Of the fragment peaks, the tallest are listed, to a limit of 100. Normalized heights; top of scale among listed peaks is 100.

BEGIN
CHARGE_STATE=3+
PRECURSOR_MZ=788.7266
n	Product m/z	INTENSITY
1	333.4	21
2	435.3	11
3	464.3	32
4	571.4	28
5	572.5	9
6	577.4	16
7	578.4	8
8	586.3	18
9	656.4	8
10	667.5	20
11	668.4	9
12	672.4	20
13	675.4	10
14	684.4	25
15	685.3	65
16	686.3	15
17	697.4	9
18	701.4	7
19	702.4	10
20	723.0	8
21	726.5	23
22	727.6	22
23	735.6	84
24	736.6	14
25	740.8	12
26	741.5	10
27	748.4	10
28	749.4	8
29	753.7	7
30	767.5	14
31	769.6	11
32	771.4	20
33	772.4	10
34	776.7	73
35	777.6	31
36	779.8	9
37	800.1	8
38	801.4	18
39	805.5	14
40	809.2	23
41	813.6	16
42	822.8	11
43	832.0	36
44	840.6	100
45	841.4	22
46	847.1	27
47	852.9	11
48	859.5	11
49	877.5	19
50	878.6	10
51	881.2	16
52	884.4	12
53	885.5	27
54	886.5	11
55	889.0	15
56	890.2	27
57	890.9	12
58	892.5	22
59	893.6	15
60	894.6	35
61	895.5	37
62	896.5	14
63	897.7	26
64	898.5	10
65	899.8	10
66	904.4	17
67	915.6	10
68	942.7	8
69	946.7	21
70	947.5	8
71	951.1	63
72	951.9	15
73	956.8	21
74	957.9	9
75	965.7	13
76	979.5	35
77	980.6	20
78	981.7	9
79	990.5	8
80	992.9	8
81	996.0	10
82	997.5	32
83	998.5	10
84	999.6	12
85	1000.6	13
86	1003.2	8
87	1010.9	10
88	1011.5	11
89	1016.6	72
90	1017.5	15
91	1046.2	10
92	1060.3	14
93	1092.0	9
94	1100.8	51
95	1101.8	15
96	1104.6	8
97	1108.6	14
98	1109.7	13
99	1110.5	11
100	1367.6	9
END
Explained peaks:
mz,ion
464.3,y4
577.4,y5
586.3,b6
672.4,y6-18
684.4,y13(2+) or b14-18(2+)
685.3,b7
686.3,b7 13C
740.8,y14(2+)
776.7,y15(2+)
805.5,y7
840.6,y16(2+)
884.4,b9
890.2,y17(2+)
892.5,y8
893.6,y8 13C
894.6,b18(2+)
946.7,y18(2+)
951.1,b19(2+)
979.5,y9
997.5,b10
998.5,b10 13C
1016.6,b20(2+)
1046.2,y20(2+)
1108.6,y10
1367.6,y13
Top candidate: ASDAQLVQALGDSESSDLLMSVK
Confidence: confident, 99%
Mass error: +2.3 ppm; Matched intensity: 40%; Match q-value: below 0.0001; Order taken from the database: A1-D3, A4-Q5, G11-S13, D17-L18, S21-K23

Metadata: The study's record names Bathymodiolus thermophilus and Bathymodiolus azoricus. Conditions of this sample: material: gill tissue. Proteins were cut into peptides with trypsin. MS2 resolution: low (0.5 m/z tolerance).